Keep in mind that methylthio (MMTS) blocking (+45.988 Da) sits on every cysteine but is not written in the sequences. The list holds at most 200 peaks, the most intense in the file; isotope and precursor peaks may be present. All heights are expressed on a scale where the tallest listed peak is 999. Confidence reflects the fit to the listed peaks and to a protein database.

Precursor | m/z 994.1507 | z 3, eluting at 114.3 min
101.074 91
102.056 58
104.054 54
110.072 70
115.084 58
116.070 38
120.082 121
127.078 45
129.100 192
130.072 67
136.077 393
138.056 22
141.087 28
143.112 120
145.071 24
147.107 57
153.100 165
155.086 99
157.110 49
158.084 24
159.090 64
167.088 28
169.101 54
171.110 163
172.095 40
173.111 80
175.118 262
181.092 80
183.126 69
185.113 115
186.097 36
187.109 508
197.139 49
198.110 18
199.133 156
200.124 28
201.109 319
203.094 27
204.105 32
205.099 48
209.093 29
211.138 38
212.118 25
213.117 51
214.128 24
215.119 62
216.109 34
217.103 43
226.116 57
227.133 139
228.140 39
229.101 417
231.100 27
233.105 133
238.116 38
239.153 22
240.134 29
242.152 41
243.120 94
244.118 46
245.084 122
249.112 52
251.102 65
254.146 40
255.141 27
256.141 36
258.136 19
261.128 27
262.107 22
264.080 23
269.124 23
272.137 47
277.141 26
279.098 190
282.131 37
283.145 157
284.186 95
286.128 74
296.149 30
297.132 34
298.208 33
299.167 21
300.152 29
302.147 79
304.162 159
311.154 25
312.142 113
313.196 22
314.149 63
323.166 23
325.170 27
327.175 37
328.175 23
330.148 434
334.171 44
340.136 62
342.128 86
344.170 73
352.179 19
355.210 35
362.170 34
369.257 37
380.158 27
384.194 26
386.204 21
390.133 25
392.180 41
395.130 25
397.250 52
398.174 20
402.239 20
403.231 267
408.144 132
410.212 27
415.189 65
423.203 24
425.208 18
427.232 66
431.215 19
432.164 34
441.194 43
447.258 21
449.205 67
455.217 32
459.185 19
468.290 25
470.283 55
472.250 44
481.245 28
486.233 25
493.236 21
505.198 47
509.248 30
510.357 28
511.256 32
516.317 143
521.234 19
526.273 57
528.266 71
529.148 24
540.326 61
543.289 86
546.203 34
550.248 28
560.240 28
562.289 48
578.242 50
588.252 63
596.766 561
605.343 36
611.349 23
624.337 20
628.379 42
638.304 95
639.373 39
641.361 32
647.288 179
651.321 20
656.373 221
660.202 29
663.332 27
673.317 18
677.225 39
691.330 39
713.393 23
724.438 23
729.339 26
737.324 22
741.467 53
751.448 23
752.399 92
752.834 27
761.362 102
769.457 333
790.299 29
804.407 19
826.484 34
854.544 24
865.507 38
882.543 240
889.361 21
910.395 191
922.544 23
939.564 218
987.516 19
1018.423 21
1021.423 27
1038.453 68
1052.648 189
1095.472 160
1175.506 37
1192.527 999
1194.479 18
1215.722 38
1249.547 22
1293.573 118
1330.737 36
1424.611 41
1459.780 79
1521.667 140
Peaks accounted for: 175.12 y1; 304.16 y2; 403.23 y3; 516.32 y4; 910.40 y7; 1038.45 y8; 1095.47 y9; 1192.53 y10; 596.77 y10 2+; 1293.57 y11; 647.29 y11 2+; 1424.61 y12; 1521.67 y13; 472.25 b4; 543.29 b5; 656.37 b6; 769.46 b7; 882.54 b8; 939.56 b9; 470.28 b9 2+; 1052.65 b10; 1215.72 b11; 1330.74 b12; 1459.78 b13; 157.11 y1-H2O; 386.20 y3-NH3; 1021.42 y8-NH3; 1175.51 y10-NH3; 588.25 y10-NH3 2+; 751.45 b7-H2O; 865.51 b8-NH3; 922.54 b9-NH3; 628.38 a6; 854.54 a8; 229.10 int(PM); 251.10 int(YD-CO); 279.10 int(YD); 330.15 int(PMT); 342.13 int(DEP); 392.18 int(IYD); 427.23 int(NQAL); 447.26 int(IGIY); 449.21 int(GIYD); 677.23 int(PGQCNM); 102.06 E immonium; 104.05 M immonium; 136.08 Y immonium
First choice: KTNQALIIGIYDEPMTPGQCNMIVER
Probability correct: 99%
Chemical formula: C127H210N34O40S4
Calculated mass: 2979.4326 Da
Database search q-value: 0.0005

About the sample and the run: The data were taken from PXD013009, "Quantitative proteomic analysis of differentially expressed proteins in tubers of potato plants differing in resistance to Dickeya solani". Species: Solanum tuberosum. Digest: trypsin. Recorded on Q Exactive.